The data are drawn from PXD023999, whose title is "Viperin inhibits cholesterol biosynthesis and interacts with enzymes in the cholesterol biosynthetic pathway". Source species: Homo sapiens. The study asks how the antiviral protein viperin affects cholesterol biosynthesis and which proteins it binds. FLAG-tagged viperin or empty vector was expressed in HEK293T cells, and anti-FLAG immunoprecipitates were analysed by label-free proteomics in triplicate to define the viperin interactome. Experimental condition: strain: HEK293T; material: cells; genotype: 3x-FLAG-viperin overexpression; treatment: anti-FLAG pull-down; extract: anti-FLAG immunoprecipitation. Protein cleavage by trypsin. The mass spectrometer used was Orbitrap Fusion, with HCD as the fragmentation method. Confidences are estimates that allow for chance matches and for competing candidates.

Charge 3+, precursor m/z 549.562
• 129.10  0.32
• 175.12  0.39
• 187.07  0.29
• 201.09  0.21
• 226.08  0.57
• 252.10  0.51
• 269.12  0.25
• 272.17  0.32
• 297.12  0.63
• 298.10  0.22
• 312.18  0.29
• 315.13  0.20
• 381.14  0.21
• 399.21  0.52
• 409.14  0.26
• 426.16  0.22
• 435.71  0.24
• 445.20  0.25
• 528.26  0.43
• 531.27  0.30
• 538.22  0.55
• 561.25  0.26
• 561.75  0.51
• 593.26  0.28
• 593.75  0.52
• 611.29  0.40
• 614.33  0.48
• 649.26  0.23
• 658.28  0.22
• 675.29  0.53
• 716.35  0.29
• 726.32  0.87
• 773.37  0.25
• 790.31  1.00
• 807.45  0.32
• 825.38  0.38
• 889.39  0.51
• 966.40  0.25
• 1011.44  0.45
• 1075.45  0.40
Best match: ENAEQGEVDM(ox)ESHR
Confidence in the match: very strong
Competing matches: none
Modified residues: oxidation on M10; Molecular formula: C63H99N21O29S; Explained intensity: 64%; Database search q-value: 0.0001; From protein: CD99 antigen (CD99, P14209); Position in protein: 157-170; Taxon: Homo sapiens; Observed mass: 1645.664 Da
Identified fragments: {"y1": 175.12, "int(GE)": 187.07, "int(AE)": 201.09, "b2-H2O": 226.08, "b3-H2O": 297.12, "b3-NH3": 298.10, "y2": 312.18, "b3": 315.13, "y3": 399.21, "b4-H2O": 426.16, "y7++": 445.20, "y4": 528.26, "y9++": 538.22, "y10-H2O++": 593.26, "y10-NH3++": 593.75, "y5-CH4SO": 611.29, "y11-NH3++": 658.28, "y5": 675.29, "y6-CH4SO": 726.32, "y6": 790.31, "y7-CH4SO": 825.38, "y7": 889.39, "y9": 1075.45}